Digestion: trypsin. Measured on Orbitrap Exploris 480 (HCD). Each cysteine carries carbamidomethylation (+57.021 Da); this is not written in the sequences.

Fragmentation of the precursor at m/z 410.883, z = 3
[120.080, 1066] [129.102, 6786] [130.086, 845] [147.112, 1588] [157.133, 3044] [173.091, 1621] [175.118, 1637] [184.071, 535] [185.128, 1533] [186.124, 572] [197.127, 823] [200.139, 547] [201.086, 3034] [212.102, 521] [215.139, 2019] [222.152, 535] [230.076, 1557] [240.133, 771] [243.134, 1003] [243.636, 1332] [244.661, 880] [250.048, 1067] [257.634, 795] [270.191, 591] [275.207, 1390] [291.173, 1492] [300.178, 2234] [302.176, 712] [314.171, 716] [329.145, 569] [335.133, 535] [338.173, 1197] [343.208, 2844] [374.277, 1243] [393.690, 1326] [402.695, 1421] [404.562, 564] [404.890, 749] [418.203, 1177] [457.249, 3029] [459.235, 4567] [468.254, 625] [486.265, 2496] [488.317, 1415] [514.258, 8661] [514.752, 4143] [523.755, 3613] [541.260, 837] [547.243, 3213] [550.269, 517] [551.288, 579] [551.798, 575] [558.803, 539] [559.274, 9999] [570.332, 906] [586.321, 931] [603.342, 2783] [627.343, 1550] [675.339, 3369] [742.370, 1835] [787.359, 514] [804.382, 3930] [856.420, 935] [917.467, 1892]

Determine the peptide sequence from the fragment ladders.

The precursor sits at m/z 410.883 with charge 3+, so the neutral mass is 1229.627 Da.

Stepping through the y ions from the C-terminus, beginning from water plus a proton (19.018):
y1 175.118: +156.100 = R
y3 418.203: +243.085 = a mass that would fit D + Q, or E + N, or G + W
y4 547.243: +129.040 = E
y5 675.339: +128.096 = K
y6 804.382: +129.043 = E
y7 917.467: +113.085 = L/I
Final y -> MH+: 313.17 = a gap, not read here

Start at 1.007 (a proton) and follow the b series from the N-terminus:
b2 185.128: +184.121 = a mass that would fit A + L/I
b3 314.171: +129.043 = E

From these steps alone: [184.121 Da]ELEKE[243.085 Da]R. Leu and Ile weigh the same, so both are written L.

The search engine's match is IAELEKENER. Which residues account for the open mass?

The gap of 184.121 is IA, calculated 184.121.
The gap of 243.085 is NE, calculated 243.086.
Its calculated mass is 1229.625 Da, and the precursor gives 1229.627.

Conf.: almost certain
Explained peaks: [(559.274, "y9(2+)"), (459.235, "y7(2+)"), (514.752, "y8-H2O(2+)"), (804.382, "y6"), (523.755, "y8(2+)"), (675.339, "y5"), (547.243, "y4"), (157.133, "a2"), (201.086, "AE internal"), (215.139, "EL-CO internal"), (917.467, "y7"), (175.118, "y1"), (173.091, "AE-CO internal"), (185.128, "b2"), (402.695, "y6(2+)"), (393.690, "y6-H2O(2+)"), (338.173, "y5(2+)"), (418.203, "y3"), (243.134, "EL internal"), (314.171, "b3"), (550.269, "y9-H2O(2+)"), (787.359, "y6-NH3")]